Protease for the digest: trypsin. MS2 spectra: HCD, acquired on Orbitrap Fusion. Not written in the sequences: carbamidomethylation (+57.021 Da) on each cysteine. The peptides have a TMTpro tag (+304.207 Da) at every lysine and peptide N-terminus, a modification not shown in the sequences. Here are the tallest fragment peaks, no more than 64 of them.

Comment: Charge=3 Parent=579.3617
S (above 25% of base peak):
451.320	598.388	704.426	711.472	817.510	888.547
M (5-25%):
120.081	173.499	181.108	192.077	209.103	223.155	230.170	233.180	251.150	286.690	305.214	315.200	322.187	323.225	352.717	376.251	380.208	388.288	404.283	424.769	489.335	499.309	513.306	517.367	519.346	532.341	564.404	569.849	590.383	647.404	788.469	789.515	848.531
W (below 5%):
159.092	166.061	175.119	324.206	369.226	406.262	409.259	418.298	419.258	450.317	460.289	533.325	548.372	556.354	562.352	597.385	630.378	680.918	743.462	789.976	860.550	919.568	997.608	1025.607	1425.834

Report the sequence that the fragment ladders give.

Precursor at m/z 579.3617 and 3+, hence neutral mass 1735.063 Da.

With water plus a proton (19.018) as the starting point, the y ladder from the C-terminus reads:
y1 451.320: +432.302 = K(+304.21)
y2 598.388: +147.068 = F
y3 711.472: +113.084 = L/I
y4 848.531: +137.059 = H
y5 919.568: +71.037 = A
Remaining mass between the last y ion and MH+: 816.50 = residues left unassigned

b series, reading in from the N-terminus, initial value a proton (1.007):
b1 376.251: +375.244 = A with the terminal +304.21
b2 489.335: +113.084 = L/I
b3 590.383: +101.048 = T
b4 647.404: +57.021 = G
b5 704.426: +57.022 = G
b6 817.510: +113.084 = L/I
b7 888.547: +71.037 = A
b8 1025.607: +137.060 = H
Delta mass, final b ion to full peptide (MH+ minus water): 692.45 = residues left unassigned

For the matched peptide, ALTGGIAHLFK, the calculated mass is 1735.064 Da. The mass differences alone cannot distinguish L from I.

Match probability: 99%
Explained peaks:
mz,ion
704.426,b_5
598.388,y_2
888.547,b_7
451.320,y_1
711.472,y_3
817.510,b_6
376.251,b_1
489.335,b_2
305.214,tag ion
513.306,b_8^2
789.515,a_6
223.155,internal HL-CO
209.103,internal AH
590.383,b_3
251.150,internal HL
120.081,imm F
647.404,b_4
848.531,y_4
181.108,internal AH-CO
569.849,b_9^2
424.769,y_4^2
322.187,internal IAH
680.918,y_10^2
919.568,y_5
460.289,y_5^2
997.608,a_8
860.550,a_7
1025.607,b_8